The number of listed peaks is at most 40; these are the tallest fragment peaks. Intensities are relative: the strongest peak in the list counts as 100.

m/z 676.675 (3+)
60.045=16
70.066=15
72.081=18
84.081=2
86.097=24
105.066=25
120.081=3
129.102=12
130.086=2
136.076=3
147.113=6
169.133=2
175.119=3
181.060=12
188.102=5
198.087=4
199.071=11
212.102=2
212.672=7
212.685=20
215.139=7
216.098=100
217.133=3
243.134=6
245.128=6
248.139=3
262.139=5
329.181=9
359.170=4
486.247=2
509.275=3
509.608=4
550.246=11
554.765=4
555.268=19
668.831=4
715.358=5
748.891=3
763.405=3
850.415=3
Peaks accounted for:
b2: 216.098
imm L/I: 86.097
imm V: 72.081
a1: 60.045
imm P: 70.066
y1-H2O: 129.102
b2-NH3: 199.071
b3: 329.181
y1: 147.113
y6: 715.358
a2: 188.102
y2: 262.139
b2-H2O: 198.087
y15++: 850.415
imm F: 120.081
y1-NH3: 130.086
imm K-NH3: 84.081
Putative peptide: SQIGM(ox)FSFTGLKPEQVDK (confidence 90%)
Modified residues: oxidation on M5
Calculated mass: 2027.0034 Da
Explained intensity: 60%
Bond coverage: 5 of 17
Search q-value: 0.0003
Source protein: Aspartate aminotransferase (CNAG_06088, J9W2G0)
Residues: 375-392
Organism: Cryptococcus neoformans
Neutral mass: 2027.003 Da

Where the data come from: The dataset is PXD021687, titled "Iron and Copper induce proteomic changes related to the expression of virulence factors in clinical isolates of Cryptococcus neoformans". Material from Cryptococcus neoformans VNI was analysed. Digest: trypsin. Data acquired on Q Exactive HF.